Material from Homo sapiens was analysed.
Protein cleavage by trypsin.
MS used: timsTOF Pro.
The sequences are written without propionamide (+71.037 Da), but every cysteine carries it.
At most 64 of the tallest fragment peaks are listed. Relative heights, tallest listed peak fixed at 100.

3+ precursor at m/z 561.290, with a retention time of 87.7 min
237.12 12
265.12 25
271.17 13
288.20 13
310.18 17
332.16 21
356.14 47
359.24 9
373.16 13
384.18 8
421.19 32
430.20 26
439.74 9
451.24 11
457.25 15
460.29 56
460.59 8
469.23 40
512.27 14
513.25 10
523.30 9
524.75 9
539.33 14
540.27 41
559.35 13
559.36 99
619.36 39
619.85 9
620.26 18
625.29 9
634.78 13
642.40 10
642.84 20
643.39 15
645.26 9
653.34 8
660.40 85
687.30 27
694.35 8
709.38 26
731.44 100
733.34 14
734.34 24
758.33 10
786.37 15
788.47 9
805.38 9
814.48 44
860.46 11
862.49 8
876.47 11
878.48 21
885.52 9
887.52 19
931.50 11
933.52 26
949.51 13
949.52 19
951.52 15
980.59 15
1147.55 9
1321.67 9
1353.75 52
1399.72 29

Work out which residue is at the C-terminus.
R, that is, arginine.

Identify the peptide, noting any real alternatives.
YTPEEIAM(+15.99)ATVTALR (0.99)

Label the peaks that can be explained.
| m/z | ion |
|---|---|
| 731.44 | y7 |
| 559.36 | y5 |
| 660.40 | y6 |
| 460.29 | y4 |
| 1353.75 | y13-CH4SO |
| 356.14 | int(PEE) |
| 814.48 | y8-CH4SO |
| 540.27 | int(PEEIA) |
| 1399.72 | y13-H2O |
| 687.30 | int(PEEIAM(+15.99)) |
| 709.38 | y13++ |
| 265.12 | b2 |
| 878.48 | y8 |
| 332.16 | int(IAM(+15.99)) |
| 620.26 | b5 |
| 786.37 | b7-H2O |
| 733.34 | b6 |
| 271.17 | y2-NH3 |
| 288.20 | y2 |
| 949.51 | y9 |
| 237.12 | a2 |
| 931.50 | y9-H2O |
| 860.46 | y8-H2O |
| 642.40 | y6-H2O |
| 439.74 | y8++ |
| 885.52 | y9-CH4SO |
| 359.24 | y3 |

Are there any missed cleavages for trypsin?
Zero missed sites.

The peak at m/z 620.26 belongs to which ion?
The ion b5 gives the peak at m/z 620.26; it corresponds to the first 5 residues (YTPEE), charge 1+.

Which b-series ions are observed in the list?
b2, b5 and b6.

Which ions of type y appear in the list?
y2, y3, y4, y5, y6, y7, y8, y9 and y13.